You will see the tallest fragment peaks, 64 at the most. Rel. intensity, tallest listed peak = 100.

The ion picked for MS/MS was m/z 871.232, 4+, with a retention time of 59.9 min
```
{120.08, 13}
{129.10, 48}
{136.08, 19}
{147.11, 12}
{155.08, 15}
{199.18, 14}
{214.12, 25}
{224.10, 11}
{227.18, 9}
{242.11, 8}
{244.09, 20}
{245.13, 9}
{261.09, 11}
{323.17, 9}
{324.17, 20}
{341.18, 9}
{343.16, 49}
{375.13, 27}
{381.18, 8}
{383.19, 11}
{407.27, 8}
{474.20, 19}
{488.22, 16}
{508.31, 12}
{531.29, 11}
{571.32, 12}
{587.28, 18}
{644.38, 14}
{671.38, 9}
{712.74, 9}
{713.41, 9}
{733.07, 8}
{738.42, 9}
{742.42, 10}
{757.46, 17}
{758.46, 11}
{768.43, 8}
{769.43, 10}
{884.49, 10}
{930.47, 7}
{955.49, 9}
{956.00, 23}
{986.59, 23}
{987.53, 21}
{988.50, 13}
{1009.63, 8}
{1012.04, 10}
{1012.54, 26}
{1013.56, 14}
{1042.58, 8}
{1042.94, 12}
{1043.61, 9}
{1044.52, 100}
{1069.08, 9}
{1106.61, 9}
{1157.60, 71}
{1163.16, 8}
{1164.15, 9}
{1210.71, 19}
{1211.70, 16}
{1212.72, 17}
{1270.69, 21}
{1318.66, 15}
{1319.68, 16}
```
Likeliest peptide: KVADKIQLIKNMLDKVNEMIIGGGMAYTFLK (confidence 90%)
Chemical formula: C157H265N39O43S3; Explained intensity: 44%; Backbone bonds with an ion: 10 of 30; Protein's organism: Homo sapiens; Precursor neutral mass: 3480.899 Da; Order not fixed by the main ion series: K1-I9, K10-M19, G24-M25, F29-L30
Assigned peaks:
```
{120.08, 13} immonium F
{129.10, 48} y1-H2O
{136.08, 19} immonium Y
{147.11, 12} y1
{155.08, 15} unknown
{199.18, 14} unknown
{214.12, 25} unknown
{224.10, 11} unknown
{227.18, 9} unknown
{242.11, 8} unknown
{244.09, 20} unknown
{245.13, 9} unknown
{261.09, 11} unknown
{323.17, 9} unknown
{324.17, 20} unknown
{341.18, 9} unknown
{343.16, 49} internal VNE
{375.13, 27} internal NEM
{381.18, 8} unknown
{383.19, 11} unknown
{407.27, 8} y3
{474.20, 19} internal NMLD
{488.22, 16} internal NEMI
{508.31, 12} y4
{531.29, 11} unknown
{571.32, 12} unknown
{587.28, 18} unknown
{644.38, 14} unknown
{671.38, 9} y5
{712.74, 9} unknown
{713.41, 9} unknown
{733.07, 8} unknown
{738.42, 9} unknown
{742.42, 10} y6
{757.46, 17} unknown
{758.46, 11} unknown
{768.43, 8} unknown
{769.43, 10} unknown
{884.49, 10} unknown
{930.47, 7} y8
{955.49, 9} unknown
{956.00, 23} unknown
{986.59, 23} unknown
{987.53, 21} unknown
{988.50, 13} unknown
{1009.63, 8} b9
{1012.04, 10} unknown
{1012.54, 26} unknown
{1013.56, 14} unknown
{1042.58, 8} unknown
{1042.94, 12} unknown
{1043.61, 9} unknown
{1044.52, 100} y10
{1069.08, 9} unknown
{1106.61, 9} b19^2
{1157.60, 71} y11
{1163.16, 8} b20^2
{1164.15, 9} unknown
{1210.71, 19} unknown
{1211.70, 16} unknown
{1212.72, 17} unknown
{1270.69, 21} y12
{1318.66, 15} unknown
{1319.68, 16} unknown
```

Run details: Species sampled: Homo sapiens. The fragmentation method was HCD.